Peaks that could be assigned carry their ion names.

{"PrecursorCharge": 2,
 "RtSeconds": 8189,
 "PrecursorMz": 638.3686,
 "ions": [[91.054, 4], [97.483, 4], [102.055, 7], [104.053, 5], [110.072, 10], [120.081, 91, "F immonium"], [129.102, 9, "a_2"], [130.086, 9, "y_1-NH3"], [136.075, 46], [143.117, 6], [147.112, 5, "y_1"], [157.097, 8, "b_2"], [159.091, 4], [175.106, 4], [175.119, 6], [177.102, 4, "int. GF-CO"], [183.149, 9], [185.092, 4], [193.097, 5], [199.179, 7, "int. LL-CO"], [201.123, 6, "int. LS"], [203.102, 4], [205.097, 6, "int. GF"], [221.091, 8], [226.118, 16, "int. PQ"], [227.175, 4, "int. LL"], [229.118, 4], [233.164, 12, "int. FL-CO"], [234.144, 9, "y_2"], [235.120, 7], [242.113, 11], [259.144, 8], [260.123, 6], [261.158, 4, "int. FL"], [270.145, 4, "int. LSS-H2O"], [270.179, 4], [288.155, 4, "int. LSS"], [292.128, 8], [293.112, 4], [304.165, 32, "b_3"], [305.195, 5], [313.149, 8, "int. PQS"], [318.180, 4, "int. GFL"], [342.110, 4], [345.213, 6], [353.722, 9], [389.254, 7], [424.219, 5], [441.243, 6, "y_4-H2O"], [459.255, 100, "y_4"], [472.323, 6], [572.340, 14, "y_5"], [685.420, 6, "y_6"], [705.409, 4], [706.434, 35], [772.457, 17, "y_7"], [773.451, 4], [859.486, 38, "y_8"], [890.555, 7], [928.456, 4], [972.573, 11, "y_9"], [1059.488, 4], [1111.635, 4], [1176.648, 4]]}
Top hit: VGFLSSLLPQSK
Confidence in the match: 99%
Not ruled out: -
PTMs: none
Formula: C59H98N14O17
Mass error: -0.6 ppm
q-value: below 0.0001
Source protein: WD repeat-containing protein 91 (Wdr91, Q7TMQ7)
Location: 260-271

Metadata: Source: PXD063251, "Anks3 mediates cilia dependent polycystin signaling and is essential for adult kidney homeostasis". The sample was sourced from Mus musculus. Conditions of this sample: strain: Pkd1 flox/flox; Pax8rtTA; TetOCre; material: primary kidney cell culture; extract: anti-Anks3 immunoprecipitate, 75 kDa gel band. Protein cleavage by trypsin. The data come from Q Exactive Plus.